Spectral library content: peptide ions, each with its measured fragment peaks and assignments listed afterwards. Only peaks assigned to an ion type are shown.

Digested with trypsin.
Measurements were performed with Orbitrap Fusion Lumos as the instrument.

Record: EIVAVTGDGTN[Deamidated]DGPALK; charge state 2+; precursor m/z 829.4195
143.118/77 (int. VA-CO)
147.113/138 (y1)
171.113/205 (int. VA)
201.123/110 (int. VT)
213.161/65 (int. IV)
215.139/706 (a2)
225.124/87 (b2-H2O)
226.118/63 (int. GPA)
243.134/695 (b2)
260.198/99 (y2)
270.182/89 (int. VAV)
272.160/57 (int. AVT)
324.192/392 (b3-H2O)
342.203/466 (b3)
385.245/92 (a4)
395.230/173 (b4-H2O)
413.241/384 (b4)
428.288/184 (y4)
485.309/701 (y5)
600.337/237 (y6)
715.364/91 (y7)
873.432/395 (y9)
988.457/118 (y10)
1045.480/549 (y11)
1128.520/139 (y12-H2O)
1146.528/999 (y12)
1245.597/295 (y13)
1316.635/285 (y14)
1415.703/118 (y15)
P(correct): 0.99

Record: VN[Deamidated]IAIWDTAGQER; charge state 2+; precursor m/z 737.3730
157.134/66 (int. IA-CO)
159.092/77 (imm W)
175.119/137 (y1)
185.129/97 (int. IA)
187.109/50 (a2)
201.124/63 (int. N[Deamidated]I-CO)
215.103/106 (b2)
229.119/58 (int. N[Deamidated]I)
300.157/143 (int. N[Deamidated]IA)
328.188/309 (b3)
371.229/45 (a4)
399.226/281 (b4)
489.244/77 (y4)
560.281/62 (y5)
661.329/368 (y6)
776.356/302 (y7)
944.422/52 (y8-H2O)
945.420/62 (y8-H2O isotope)
962.435/999 (y8)
1075.519/383 (y9)
1146.556/280 (y10)
P(correct): 0.98